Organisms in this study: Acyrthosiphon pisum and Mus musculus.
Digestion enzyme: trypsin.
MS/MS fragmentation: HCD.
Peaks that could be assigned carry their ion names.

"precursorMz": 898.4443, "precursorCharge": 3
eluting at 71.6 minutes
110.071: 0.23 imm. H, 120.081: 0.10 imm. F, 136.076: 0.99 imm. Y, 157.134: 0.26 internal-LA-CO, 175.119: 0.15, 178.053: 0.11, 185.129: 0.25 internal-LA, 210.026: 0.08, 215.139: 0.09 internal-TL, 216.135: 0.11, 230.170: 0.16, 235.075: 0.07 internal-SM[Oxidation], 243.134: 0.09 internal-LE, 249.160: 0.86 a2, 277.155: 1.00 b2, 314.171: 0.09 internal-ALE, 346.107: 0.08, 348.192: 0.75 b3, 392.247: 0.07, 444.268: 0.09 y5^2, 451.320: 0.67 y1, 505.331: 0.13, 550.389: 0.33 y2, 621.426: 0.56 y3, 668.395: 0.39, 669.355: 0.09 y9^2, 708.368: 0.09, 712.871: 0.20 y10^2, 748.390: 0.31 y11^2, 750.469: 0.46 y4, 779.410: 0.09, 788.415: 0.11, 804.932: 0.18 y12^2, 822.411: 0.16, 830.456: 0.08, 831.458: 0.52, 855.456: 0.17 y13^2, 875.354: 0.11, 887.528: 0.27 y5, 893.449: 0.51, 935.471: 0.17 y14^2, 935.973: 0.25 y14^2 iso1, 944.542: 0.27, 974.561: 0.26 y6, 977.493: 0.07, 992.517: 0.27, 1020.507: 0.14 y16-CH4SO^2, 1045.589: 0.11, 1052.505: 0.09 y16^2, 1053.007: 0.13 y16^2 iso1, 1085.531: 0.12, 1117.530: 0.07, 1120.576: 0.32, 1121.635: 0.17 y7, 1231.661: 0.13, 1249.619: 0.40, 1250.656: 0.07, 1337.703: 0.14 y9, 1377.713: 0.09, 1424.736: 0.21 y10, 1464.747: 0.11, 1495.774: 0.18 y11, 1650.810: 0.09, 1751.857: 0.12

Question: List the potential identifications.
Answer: YLALESM[Oxidation]C[Carbamidomethyl]TLASSEFSHEAVK[TMTpro] (99%)

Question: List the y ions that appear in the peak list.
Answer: y1, y2, y3, y4, y5, y6, y7, y9, y10, y11, y12, y13, y14 and y16.

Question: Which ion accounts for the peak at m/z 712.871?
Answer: Peak m/z 712.871 -> y10^2: the last 10 residues (SSEFSHEAVK), charge 2+.

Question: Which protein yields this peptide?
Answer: AP-2 complex subunit alpha-1 (Ap2a1, P17426, Mus musculus), residues 347 to 367 (not unique: other genes encoding it, 1).

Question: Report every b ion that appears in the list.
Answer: b2 and b3.